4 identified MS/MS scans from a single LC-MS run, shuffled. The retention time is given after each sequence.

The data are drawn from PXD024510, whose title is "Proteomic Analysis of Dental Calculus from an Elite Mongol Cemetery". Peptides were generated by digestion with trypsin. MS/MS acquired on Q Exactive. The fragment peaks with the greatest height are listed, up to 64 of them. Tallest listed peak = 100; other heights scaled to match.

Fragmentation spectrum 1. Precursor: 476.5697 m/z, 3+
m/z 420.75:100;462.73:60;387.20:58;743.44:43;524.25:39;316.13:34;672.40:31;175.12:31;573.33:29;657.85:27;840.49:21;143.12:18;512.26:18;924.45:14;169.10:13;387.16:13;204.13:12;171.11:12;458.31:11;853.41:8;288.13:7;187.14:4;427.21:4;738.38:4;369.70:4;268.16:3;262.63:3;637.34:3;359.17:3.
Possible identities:
* EGFAVADTLHPDR: confident
Identified fragments:
- 143.12: int AV-CO
- 171.11: int AV
- 175.12: y1
- 262.63: y4++
- 316.13: b3-H2O
- 369.70: y6++
- 387.16: b4-H2O
- 387.20: y3
- 427.21: y7++
- 462.73: y8++
- 512.26: y9++
- 524.25: y4
- 637.34: y5
- 738.38: y6
- 853.41: y7
- 924.45: y8
Recorded at 37.3 min

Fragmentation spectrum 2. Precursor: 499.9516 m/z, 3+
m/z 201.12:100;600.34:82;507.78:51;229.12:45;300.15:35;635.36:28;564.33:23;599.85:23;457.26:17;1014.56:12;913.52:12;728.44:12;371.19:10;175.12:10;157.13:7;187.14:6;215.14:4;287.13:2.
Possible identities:
* DLAAITGQKPQVTR: confident
Identified fragments:
- 175.12: y1
- 187.14: int IT-CO
- 201.12: a2
- 215.14: int IT
- 229.12: b2
- 287.13: int TGQ
- 300.15: b3
- 371.19: b4
- 457.26: y8++
- 507.78: y9++
- 564.33: y10++
- 599.85: y11++
- 600.34: y5
- 635.36: y12++
- 728.44: y6
- 913.52: y8
- 1014.56: y9
Recorded at 31.9 min

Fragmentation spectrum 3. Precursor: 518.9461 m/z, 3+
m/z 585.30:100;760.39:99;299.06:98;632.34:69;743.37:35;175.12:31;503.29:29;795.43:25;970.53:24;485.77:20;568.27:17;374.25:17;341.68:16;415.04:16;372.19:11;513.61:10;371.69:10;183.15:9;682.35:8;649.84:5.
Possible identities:
* KQAQEPIQEEAKR: confident
Identified fragments:
- 175.12: y1
- 341.68: b6++
- 371.69: y6-H2O++
- 372.19: y6-NH3++
- 374.25: y3
- 485.77: y8++
- 503.29: y4
- 568.27: b5-NH3
- 585.30: b5
- 632.34: y5
- 649.84: y11++
- 682.35: b6
- 743.37: y6-NH3
- 760.39: y6
- 795.43: b7
- 970.53: y8
Recorded at 13.6 min

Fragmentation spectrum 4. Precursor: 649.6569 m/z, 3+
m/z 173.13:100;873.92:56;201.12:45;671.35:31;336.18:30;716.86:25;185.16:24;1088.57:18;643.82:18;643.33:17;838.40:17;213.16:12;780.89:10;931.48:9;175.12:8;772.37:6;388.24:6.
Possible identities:
* SLADQFGVIETDPADRGR: confident
Identified fragments:
- 173.13: a2
- 175.12: y1
- 185.16: int VI-CO
- 201.12: b2
- 213.16: int VI
- 336.18: y6++
- 388.24: y3
- 643.33: y12++
- 643.82: y12++ iso1
- 671.35: y6
- 716.86: y13++
- 772.37: y14-NH3++
- 780.89: y14++
- 838.40: y15++
- 873.92: y16++
- 931.48: b9
Recorded at 49.1 min